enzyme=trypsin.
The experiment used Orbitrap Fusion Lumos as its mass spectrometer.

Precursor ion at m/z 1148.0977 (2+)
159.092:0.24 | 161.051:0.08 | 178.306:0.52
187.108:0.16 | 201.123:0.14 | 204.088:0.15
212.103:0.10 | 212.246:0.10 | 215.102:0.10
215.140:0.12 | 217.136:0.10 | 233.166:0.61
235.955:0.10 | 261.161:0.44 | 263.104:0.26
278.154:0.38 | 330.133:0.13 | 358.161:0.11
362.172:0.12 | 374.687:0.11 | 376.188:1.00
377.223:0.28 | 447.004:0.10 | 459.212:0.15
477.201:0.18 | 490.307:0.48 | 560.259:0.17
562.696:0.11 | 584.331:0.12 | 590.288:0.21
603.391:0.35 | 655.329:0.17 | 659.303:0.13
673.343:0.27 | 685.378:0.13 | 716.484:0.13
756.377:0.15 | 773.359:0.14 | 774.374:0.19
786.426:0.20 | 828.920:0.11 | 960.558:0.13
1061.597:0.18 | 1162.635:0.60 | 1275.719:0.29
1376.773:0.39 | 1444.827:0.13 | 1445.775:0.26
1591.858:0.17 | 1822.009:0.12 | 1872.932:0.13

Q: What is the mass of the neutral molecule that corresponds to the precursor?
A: It comes to 2294.181 Da, via (m/z − 1.00728) × 2.

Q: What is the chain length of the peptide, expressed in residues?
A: It has 20 residues.

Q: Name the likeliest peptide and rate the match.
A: IFDVDNSQTITTDELLLVMK
Confidence in the match: confident
Not ruled out: none found

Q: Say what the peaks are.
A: [(187.108, "int. DV-CO"), (215.102, "int. DV"), (215.140, "int. TI"), (233.166, "a2+"), (261.161, "b2+"), (263.104, "int. FD"), (278.154, "y2+"), (330.133, "int. DVD"), (358.161, "int. DEL"), (362.172, "int. FDV"), (376.188, "b3+"), (377.223, "y3+"), (459.212, "int. TDEL"), (477.201, "int. FDVD"), (490.307, "y4+"), (590.288, "b5+"), (603.391, "y5+"), (716.484, "y6+"), (773.359, "b7-H2O+"), (960.558, "y8+"), (1061.597, "y9+"), (1162.635, "y10+"), (1275.719, "y11+"), (1376.773, "y12+"), (1591.858, "y14+")]

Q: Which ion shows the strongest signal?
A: The peak at m/z 376.188 is the ion b3+, which here means the first 3 residues (IFD), charge 1+.

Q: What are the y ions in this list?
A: y2, y3, y4, y5, y6, y8, y9, y10, y11, y12 and y14.

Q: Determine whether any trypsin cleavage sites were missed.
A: None present.

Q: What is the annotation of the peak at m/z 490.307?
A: m/z 490.307 is due to y4+, that is, the last 4 residues (LVMK), charge 1+.